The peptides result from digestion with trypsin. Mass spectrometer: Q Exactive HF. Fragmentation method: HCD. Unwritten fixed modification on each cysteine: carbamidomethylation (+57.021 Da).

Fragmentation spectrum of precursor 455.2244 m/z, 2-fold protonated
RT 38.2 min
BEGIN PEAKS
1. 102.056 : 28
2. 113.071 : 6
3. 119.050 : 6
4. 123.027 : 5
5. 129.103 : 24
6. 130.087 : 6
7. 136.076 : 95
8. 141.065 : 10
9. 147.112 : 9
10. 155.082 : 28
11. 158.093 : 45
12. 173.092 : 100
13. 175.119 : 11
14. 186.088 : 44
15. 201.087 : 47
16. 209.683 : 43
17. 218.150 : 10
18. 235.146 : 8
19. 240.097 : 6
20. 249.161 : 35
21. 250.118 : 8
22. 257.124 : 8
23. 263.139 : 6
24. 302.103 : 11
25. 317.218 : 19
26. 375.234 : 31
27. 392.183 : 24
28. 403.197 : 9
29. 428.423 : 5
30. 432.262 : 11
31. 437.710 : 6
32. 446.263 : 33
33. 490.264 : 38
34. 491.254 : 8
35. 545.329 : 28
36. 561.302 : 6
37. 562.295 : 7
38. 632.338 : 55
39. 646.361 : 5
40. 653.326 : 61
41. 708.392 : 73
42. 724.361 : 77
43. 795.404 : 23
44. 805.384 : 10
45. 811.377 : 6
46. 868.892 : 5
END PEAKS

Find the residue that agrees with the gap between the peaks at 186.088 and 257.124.
Difference 71.036, in line with alanine (A) (residue mass 71.037).

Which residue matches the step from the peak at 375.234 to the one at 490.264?
The peaks are 115.030 apart, matching aspartate (D) with residue mass 115.027.

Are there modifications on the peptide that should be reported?
No modification to report.

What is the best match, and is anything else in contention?
NAAYDLSR
Est. probability: 0.99
Other contenders: none

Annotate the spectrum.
{"175.119": "y1", "375.234": "y3", "490.264": "y4", "653.326": "y5", "724.361": "y6", "795.404": "y7", "186.088": "b2", "257.124": "b3", "240.097": "b3-NH3", "158.093": "a2", "392.183": "int YDL", "136.076": "immonium Y"}

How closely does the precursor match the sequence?
We calculate m/z 455.2249, so the error is -1.0 ppm.

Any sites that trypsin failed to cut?
No missed sites.